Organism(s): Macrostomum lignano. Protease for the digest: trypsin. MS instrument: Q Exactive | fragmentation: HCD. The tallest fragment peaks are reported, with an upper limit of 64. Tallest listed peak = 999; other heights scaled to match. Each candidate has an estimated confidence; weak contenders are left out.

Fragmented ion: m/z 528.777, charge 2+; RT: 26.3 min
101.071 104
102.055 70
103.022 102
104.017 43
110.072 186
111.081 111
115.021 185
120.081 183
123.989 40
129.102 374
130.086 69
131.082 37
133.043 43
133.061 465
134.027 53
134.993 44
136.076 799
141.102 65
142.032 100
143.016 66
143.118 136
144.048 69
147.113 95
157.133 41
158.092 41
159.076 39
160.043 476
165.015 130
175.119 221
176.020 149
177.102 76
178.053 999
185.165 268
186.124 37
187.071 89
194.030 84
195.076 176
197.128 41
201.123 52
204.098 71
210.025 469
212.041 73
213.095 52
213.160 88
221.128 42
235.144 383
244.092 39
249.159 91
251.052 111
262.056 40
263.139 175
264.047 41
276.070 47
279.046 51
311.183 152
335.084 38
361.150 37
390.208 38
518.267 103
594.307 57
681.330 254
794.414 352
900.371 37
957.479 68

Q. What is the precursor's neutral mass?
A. 1055.539 Da; that is (m/z − 1.00728) times 2.

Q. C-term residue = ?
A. Arginine, i.e. R.

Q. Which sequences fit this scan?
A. VYLYQNTR (99%)

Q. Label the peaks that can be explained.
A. Imm-Q at 101.07, Imm-Y at 136.08, y(1)-NH3 at 158.09, y(1) at 175.12, a(2) at 235.14, b(2) at 263.14, y(3) at 390.21, y(4) at 518.27, y(5) at 681.33, y(6) at 794.41, y(7) at 957.48

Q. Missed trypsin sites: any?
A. Missed cleavages: none.

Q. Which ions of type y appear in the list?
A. y1, y3, y4, y5, y6 and y7.